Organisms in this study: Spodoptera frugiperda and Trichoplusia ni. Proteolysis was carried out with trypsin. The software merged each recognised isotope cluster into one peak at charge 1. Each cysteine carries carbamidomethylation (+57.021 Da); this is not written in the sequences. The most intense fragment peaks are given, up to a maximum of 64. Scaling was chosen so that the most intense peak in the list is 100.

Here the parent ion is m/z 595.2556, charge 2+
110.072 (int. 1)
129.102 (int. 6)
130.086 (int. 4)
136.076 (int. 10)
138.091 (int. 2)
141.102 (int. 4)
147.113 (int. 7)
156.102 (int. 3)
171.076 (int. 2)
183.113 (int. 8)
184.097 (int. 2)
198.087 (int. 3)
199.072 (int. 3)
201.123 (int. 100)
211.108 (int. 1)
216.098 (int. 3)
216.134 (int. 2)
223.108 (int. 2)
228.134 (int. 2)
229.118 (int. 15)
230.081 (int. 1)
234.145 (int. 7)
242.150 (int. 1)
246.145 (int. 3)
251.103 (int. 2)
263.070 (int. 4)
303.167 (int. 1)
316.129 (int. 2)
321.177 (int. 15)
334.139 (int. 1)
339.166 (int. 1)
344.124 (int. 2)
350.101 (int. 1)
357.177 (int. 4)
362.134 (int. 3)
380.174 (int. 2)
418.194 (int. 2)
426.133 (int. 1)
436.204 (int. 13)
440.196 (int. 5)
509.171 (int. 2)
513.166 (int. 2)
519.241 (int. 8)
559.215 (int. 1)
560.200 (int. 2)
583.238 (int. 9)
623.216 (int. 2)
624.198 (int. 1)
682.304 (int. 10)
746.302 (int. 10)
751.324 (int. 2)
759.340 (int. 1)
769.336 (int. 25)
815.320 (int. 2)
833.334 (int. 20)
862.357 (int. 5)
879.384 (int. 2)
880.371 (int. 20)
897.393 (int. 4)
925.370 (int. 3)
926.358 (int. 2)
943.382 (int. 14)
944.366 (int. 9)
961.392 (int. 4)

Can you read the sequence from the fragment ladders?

The precursor appears at m/z 595.2556 with charge 2+; its neutral mass is 1188.497 Da.

y ladder, read from the C-terminal end, beginning with water plus a proton (19.018):
y1 147.113: +128.095 = K
y2 234.145: +87.032 = S
y3 321.177: +87.032 = S
y4 436.204: +115.027 = D
y5 583.238: +147.034 = M(+15.99)
y6 746.302: +163.064 = Y
y7 833.334: +87.032 = S
y8 961.392: +128.058 = Q
Delta (MH+ - last y): 228.11 = a gap (could be D + L/I, or E + V, or M + P, in either order)

b series, read from the N-terminus, beginning at a proton (1.007):
b2 229.118: +228.111 = a gap (could be D + L/I, or E + V, or M + P, in either order)
b3 357.177: +128.059 = Q

That gives [gap 228.111]QSYM[+15.9949]DSSK; these steps do not settle the rest.

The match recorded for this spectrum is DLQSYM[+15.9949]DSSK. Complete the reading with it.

The gap of 228.111 is DL, calculated 228.111.
Total: 1188.497 Da calculated, 1188.497 Da from the precursor.

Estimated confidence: confident, 99%
Marked peaks:
m/z 129.102: y1-H2O+
m/z 130.086: y1-NH3+
m/z 136.076: immonium Y
m/z 147.113: y1+
m/z 198.087: internal QS-H2O
m/z 201.123: a2+
m/z 211.108: b2-H2O+
m/z 216.098: internal QS
m/z 216.134: y2-H2O+
m/z 223.108: internal SY-CO
m/z 229.118: b2+
m/z 234.145: y2+
m/z 242.150: internal LQ
m/z 251.103: internal SY
m/z 263.070: internal M[+15.9949]D
m/z 303.167: y3-H2O+
m/z 321.177: y3+
m/z 339.166: b3-H2O+
m/z 350.101: internal M[+15.9949]DS
m/z 357.177: b3+
m/z 418.194: y4-H2O+
m/z 426.133: internal YM[+15.9949]D
m/z 436.204: y4+
m/z 513.166: internal SYM[+15.9949]D
m/z 519.241: y5-CH4SO+
m/z 583.238: y5+
m/z 682.304: y6-CH4SO+
m/z 746.302: y6+
m/z 769.336: y7-CH4SO+
m/z 815.320: y7-H2O+
m/z 833.334: y7+
m/z 897.393: y8-CH4SO+
m/z 943.382: y8-H2O+
m/z 944.366: y8-NH3+
m/z 961.392: y8+